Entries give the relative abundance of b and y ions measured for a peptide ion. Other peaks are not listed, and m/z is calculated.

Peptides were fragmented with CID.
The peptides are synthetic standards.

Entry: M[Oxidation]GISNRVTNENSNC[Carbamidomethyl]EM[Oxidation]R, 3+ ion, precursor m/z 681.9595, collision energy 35
(205.064 2%) [b2] (226.102 1%) [y3(2+)] (306.117 1%) [y4(2+)] (318.148 15%) [b3] (322.154 3%) [y2] (338.166 1%) [b6(2+)] (363.139 1%) [y5(2+)] (387.700 3%) [b7(2+)] (405.180 1%) [b4] (406.655 3%) [y6(2+)]
(438.224 3%) [b8(2+)] (451.197 3%) [y3] (463.676 3%) [y7(2+)] (495.245 3%) [b9(2+)] (519.223 2%) [b5] (528.198 4%) [y8(2+)] (559.767 9%) [b10(2+)] (611.228 9%) [y4] (616.788 12%) [b11(2+)] (635.743 6%) [y10(2+)]
(675.324 3%) [b6] (717.326 4%) [b13(2+)] (725.271 12%) [y5] (774.393 5%) [b7] (812.303 13%) [y6] (820.349 8%) [y13(2+)] (861.862 3%) [b15(2+)] (863.865 100%) [y14(2+)] (875.440 6%) [b8] (920.407 9%) [y15(2+)]
(926.345 12%) [y7] (935.380 3%) [b16(2+)] (989.483 3%) [b9] (1055.388 3%) [y8] (1118.526 3%) [b10] (1169.431 4%) [y9] (1232.569 1%) [b11] (1270.479 1%) [y10] (1319.601 1%) [b12]

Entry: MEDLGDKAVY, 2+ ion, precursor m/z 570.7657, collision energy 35
(182.081 27%) [y1] (261.090 14%) [b2] (281.150 12%) [y2] (298.158 1%) [y5(2+)] (352.187 1%) [y3] (376.117 18%) [b3] (395.176 1%) [b7(2+)] (430.695 4%) [b8(2+)] (440.724 1%) [y8(2+)] (480.229 28%) [b9(2+)]
(480.282 28%) [y4] (489.201 16%) [b4] (505.245 2%) [y9(2+)] (546.223 4%) [b5] (595.309 5%) [y5] (652.330 35%) [y6] (661.250 5%) [b6] (765.414 11%) [y7] (789.345 6%) [b7] (860.382 31%) [b8]
(880.441 32%) [y8] (959.450 100%) [b9] (1009.484 4%) [y9]

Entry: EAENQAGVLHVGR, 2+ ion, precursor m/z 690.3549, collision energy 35
(201.087 1%) [b2] (232.140 19%) [y2] (330.130 3%) [b3] (331.209 22%) [y3] (369.224 1%) [y7(2+)] (404.743 1%) [y8(2+)] (444.173 3%) [b4] (468.268 70%) [y4] (525.794 30%) [y10(2+)] (572.231 8%) [b5]
(574.788 1%) [b11(2+)] (581.352 100%) [y5] (590.315 25%) [y11(2+)] (625.834 35%) [y12(2+)] (643.268 8%) [b6] (680.420 19%) [y6] (700.290 1%) [b7] (737.442 79%) [y7] (799.358 10%) [b8] (808.479 67%) [y8]
(912.442 9%) [b9] (936.537 15%) [y9] (1049.501 20%) [b10] (1050.580 21%) [y10] (1148.569 24%) [b11] (1179.623 2%) [y11] (1205.591 4%) [b12] (1250.660 1%) [y12]

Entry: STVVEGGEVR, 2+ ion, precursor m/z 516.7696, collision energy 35
(175.119 6%) [y1] (189.087 7%) [b2] (274.187 29%) [y2] (288.155 18%) [b3] (323.661 1%) [y6(2+)] (373.196 2%) [y7(2+)] (387.224 30%) [b4] (403.230 5%) [y3] (422.730 34%) [y8(2+)] (460.251 16%) [y4]
(473.254 2%) [y9(2+)] (573.288 8%) [b6] (630.309 2%) [b7] (646.315 100%) [y6] (745.384 81%) [y7] (759.352 5%) [b8] (844.452 30%) [y8] (858.420 5%) [b9] (945.500 1%) [y9]

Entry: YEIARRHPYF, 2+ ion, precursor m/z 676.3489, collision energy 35
(293.113 6%) [b2] (317.171 1%) [b5(2+)] (329.150 5%) [y2] (360.185 1%) [y5(2+)] (395.222 3%) [b6(2+)] (406.197 2%) [b3] (426.202 17%) [y3] (438.235 2%) [y6(2+)] (463.751 16%) [b7(2+)] (473.754 4%) [y7(2+)]
(477.234 1%) [b4] (512.278 3%) [b8(2+)] (530.296 100%) [y8(2+)] (563.261 7%) [y4] (593.809 11%) [b9(2+)] (633.336 9%) [b5] (719.362 10%) [y5] (789.437 19%) [b6] (875.464 1%) [y6] (926.495 3%) [b7]
(946.501 1%) [y7] (1059.585 1%) [y8]

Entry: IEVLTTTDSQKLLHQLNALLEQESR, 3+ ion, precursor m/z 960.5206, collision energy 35
(342.202 10%) [b3] (381.193 2%) [y6(2+)] (391.194 2%) [y3] (455.286 5%) [b4] (473.254 1%) [y8(2+)] (519.252 8%) [y4] (530.275 2%) [y9(2+)] (556.334 5%) [b5] (608.825 1%) [b11(2+)] (648.295 12%) [y5]
(657.382 4%) [b6] (665.367 2%) [b12(2+)] (719.376 20%) [y12(2+)] (758.429 4%) [b7] (761.379 18%) [y6] (775.918 6%) [y13(2+)] (790.438 12%) [b14(2+)] (832.460 12%) [y14(2+)] (854.467 25%) [b15(2+)] (873.456 16%) [b8]
(874.463 29%) [y7] (896.507 41%) [y15(2+)] (911.009 18%) [b16(2+)] (945.500 13%) [y8] (968.031 2%) [b17(2+)] (1003.549 22%) [b18(2+)] (1004.053 22%) [y17(2+)] (1059.543 33%) [y9] (1061.566 15%) [y18(2+)] (1088.547 3%) [b10]
(1112.090 18%) [y19(2+)] (1116.634 9%) [b20(2+)] (1162.614 61%) [y20(2+)] (1172.627 23%) [y10] (1181.155 5%) [b21(2+)] (1213.138 100%) [y21(2+)] (1216.642 3%) [b11] (1269.680 43%) [y22(2+)] (1300.686 15%) [y11] (1309.705 15%) [b23(2+)]
(1319.214 14%) [y23(2+)] (1329.726 5%) [b12] (1353.221 1%) [b24(2+)] (1383.735 3%) [y24(2+)] (1437.745 8%) [y12] (1442.810 11%) [b13] (1550.828 2%) [y13] (1579.869 2%) [b14] (1663.913 2%) [y14] (1707.928 1%) [b15]
(1792.008 1%) [y15] (1935.055 1%) [b17]

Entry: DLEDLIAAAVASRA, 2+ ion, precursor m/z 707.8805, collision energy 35
(229.118 2%) [b2] (246.156 8%) [y2] (323.188 1%) [y7(2+)] (333.188 22%) [y3] (358.161 54%) [b3] (404.225 19%) [y4] (415.248 1%) [y9(2+)] (473.188 2%) [b4] (503.294 16%) [y5] (529.304 3%) [y11(2+)]
(574.331 19%) [y6] (586.272 13%) [b5] (645.368 19%) [y7] (650.367 10%) [y13(2+)] (663.357 100%) [b13(2+)] (699.356 32%) [b6] (716.405 18%) [y8] (770.393 22%) [b7] (829.489 8%) [y9] (841.430 16%) [b8]
(912.467 18%) [b9] (942.573 1%) [y10] (1011.536 31%) [b10] (1057.600 2%) [y11] (1082.573 39%) [b11] (1169.605 13%) [b12] (1186.643 1%) [y12] (1325.706 1%) [b13]